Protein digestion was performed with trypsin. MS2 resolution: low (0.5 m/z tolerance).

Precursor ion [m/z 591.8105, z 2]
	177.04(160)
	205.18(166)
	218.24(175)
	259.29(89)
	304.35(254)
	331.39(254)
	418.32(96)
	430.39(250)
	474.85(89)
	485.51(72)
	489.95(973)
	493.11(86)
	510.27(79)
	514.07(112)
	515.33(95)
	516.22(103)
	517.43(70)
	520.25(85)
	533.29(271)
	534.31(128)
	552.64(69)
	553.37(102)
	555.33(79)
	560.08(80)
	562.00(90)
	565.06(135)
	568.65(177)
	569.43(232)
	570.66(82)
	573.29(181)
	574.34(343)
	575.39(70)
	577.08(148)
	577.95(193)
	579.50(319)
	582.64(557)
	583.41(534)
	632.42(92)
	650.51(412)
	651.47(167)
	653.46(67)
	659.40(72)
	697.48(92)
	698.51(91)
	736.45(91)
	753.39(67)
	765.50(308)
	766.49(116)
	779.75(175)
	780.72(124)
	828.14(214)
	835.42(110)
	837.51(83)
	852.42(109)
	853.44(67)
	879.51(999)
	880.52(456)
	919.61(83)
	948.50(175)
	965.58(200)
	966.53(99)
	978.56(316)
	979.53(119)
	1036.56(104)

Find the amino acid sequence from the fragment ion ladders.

The precursor's neutral mass is 1181.606 Da, given m/z 591.8105 and charge 2+.

y ladder (C-terminus first), start = water + proton (19.018):
y2 218.24: +199.22 = tentatively A + K/Q, order unknown
y3 331.39: +113.15 = L/I
y4 430.39: +99.00 = V
y6 650.51: +220.12 = tentatively G + Y, order unknown
y7 765.50: +114.99 = D
y8 879.51: +114.01 = N
y9 978.56: +99.05 = V
End of the y ladder to MH+: 204.05 = tentatively C + T, or F + G, or G + M(+15.99), order unknown

b series | from N-terminus | start H+ (1.007):
b2 205.18: +204.17 = tentatively C + T, or F + G, or G + M(+15.99), order unknown
b3 304.35: +99.17 = V
b4 418.32: +113.97 = N
b5 533.29: +114.97 = D
b7 753.39: +220.10 = tentatively G + Y, order unknown
b8 852.42: +99.03 = V
b9 965.58: +113.16 = L/I
b10 1036.56: +70.98 = A
Step from the final b ion to the whole peptide (MH+ - H2O): 128.04 = K/Q

So far the sequence reads {204.17}VND{220.10}VLA(K/Q), with masses in place of the unread parts. Mass does not tell L from I, so L stands for either.

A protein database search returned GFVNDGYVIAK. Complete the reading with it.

204.17 = GF (calculated 204.090)
220.10 = GY (calculated 220.085)
The peptide's calculated mass is 1181.608 Da.

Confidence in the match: confident, 99%
Peak labels:
- y2, 218.24
- y3, 331.39
- y4, 430.39
- y6, 650.51
- y7, 765.50
- y8, 879.51
- y9, 978.56
- y9++, 489.95
- b2, 205.18
- b3, 304.35
- b4, 418.32
- b5, 533.29
- b7, 753.39
- b8, 852.42
- b9, 965.58
- b10, 1036.56
- b5-H2O, 515.33
- b5-NH3, 516.22
- b6-NH3, 573.29
- b7-NH3, 736.45
- b8-NH3, 835.42
- b9-NH3, 948.50
- p-H2O++, 582.64
- b5 isotope, 534.31
- y6 isotope, 651.47
- y7 isotope, 766.49
- b8 isotope, 853.44
- y8 isotope, 880.52
- b9 isotope, 966.53
- y9 isotope, 979.53